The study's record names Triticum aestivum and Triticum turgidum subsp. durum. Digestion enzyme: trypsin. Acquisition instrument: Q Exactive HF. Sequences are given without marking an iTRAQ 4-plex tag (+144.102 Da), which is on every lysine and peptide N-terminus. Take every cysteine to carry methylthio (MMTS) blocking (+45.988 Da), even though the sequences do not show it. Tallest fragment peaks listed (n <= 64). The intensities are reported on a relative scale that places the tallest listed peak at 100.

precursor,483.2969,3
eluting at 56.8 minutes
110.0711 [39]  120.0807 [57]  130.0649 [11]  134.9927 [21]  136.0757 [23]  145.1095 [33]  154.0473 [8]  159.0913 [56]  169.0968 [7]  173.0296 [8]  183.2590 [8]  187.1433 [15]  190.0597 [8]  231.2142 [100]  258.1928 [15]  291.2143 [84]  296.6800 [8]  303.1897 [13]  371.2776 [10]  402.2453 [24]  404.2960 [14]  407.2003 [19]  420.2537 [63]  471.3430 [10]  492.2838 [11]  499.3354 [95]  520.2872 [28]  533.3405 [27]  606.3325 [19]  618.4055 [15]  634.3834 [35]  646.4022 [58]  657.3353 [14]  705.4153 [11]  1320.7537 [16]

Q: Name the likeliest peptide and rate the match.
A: LLQFPATLEK
Reliability: near certain, 99%

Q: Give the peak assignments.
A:
499.3354 b3
291.2143 y1
420.2537 y2
646.4022 b4
120.0807 imm. F
634.3834 y4
145.1095 tag ion
533.3405 y3
402.2453 y2-H2O
618.4055 a4
258.1928 b1
371.2776 b2
471.3430 a3
169.0968 int. PA

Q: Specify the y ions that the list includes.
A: y1, y2, y3 and y4.

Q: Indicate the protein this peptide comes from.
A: ArsA/GET3 Anion-transporting ATPase-like domain-containing protein (TRITD_5Av1G178350, A0A9R0TTX0, Triticum turgidum), residues 156 to 165 (not unique: other genes encoding it, 2).

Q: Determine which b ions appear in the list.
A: b1, b2, b3 and b4.